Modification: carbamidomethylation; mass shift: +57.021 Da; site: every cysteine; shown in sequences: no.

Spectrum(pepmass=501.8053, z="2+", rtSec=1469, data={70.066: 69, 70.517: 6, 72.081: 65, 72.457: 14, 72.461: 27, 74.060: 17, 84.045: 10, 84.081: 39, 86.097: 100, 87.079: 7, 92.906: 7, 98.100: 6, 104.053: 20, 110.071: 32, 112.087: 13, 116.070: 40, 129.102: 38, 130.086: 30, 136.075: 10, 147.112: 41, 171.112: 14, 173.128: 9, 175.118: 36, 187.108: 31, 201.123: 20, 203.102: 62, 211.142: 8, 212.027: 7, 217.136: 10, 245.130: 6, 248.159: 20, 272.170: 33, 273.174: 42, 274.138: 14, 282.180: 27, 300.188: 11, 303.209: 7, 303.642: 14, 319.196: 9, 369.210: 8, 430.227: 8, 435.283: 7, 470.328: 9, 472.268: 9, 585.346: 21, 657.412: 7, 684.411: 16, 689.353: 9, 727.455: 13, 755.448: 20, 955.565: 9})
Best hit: RPFAIVATK
Reliability: 99%
Close rivals: nothing close
Mods: none | Chemical formula: C47H79N13O11 | Calculated mass: 1001.6022 Da | Precursor mass error: -6.1 ppm | Explained intensity: 49% | Cleavages seen: 5 of 8 | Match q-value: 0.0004 | Organism: Nitrospira moscoviensis | Measured neutral mass: 1001.596 Da | Order not fixed by the main ion series: R1-A4
Fragment ions: y1 = 147.112, y2 = 248.159, y3 = 319.196, b4 = 472.268, b5 = 585.346, b6 = 684.411, b7 = 755.448, y1-H2O = 129.102, y1-NH3 = 130.086, y4-NH3^2 = 201.123, a7 = 727.455, imm. P = 70.066, imm. V = 72.081, imm. T = 74.060, imm. K-NH3 = 84.081, imm. L/I = 86.097, imm. R-NH3 = 112.087

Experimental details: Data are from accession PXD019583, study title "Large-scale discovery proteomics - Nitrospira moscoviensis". Origin (species): Nitrospira moscoviensis. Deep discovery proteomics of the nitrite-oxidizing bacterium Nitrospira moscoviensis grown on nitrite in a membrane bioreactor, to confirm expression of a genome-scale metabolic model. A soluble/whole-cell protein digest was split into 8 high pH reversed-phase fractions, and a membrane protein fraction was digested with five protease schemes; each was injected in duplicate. Sample conditions: run type: fraction series; strain: M-1; genome: NZ_CP011801.1; material: cells; medium: NOB mineral salts medium with nitrite; setting: membrane bioreactor, steady state; extract: soluble protein fraction, high pH reversed-phase fractionated; fraction: high pH fraction 8. Protein digestion was performed with trypsin. Note that the instrument was Q Exactive.